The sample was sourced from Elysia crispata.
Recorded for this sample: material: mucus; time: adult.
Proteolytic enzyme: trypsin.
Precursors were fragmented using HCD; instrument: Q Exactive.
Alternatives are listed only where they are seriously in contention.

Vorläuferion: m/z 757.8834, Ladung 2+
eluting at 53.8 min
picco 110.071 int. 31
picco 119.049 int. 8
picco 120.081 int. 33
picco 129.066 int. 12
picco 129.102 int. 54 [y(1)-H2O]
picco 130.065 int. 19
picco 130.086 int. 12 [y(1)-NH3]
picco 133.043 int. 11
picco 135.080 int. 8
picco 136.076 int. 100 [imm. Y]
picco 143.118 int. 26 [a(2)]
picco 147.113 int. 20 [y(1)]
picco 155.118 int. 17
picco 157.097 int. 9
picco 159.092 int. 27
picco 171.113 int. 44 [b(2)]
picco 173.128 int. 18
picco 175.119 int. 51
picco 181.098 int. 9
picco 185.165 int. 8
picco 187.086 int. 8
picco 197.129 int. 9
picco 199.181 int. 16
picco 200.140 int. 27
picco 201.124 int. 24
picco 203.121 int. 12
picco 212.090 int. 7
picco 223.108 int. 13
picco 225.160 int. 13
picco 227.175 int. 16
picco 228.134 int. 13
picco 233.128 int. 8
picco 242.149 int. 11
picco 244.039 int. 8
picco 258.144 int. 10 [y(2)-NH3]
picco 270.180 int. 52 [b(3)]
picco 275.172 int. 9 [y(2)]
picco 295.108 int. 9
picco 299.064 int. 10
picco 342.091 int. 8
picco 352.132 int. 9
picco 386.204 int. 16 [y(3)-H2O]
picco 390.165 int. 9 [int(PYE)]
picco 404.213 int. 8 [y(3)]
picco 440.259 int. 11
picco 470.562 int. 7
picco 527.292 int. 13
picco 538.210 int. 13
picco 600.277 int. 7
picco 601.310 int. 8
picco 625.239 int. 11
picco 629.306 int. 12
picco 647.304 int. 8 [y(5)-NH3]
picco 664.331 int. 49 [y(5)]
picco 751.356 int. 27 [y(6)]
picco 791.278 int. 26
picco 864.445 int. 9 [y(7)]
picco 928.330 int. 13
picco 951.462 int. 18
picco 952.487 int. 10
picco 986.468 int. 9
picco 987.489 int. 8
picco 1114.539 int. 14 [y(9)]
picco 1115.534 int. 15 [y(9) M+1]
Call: GLVMYSLSPYEQK
How sure: 99%
Chemical formula: C69H107N15O21S; Share of listed intensity explained: 43%; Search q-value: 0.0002; Protein match: Cytochrome b-c1 complex subunit 8 (RRG08_040130, A0AAE0XWI2); Location: 54-66; Species: Elysia crispata; Precursor neutral mass: 1513.752 Da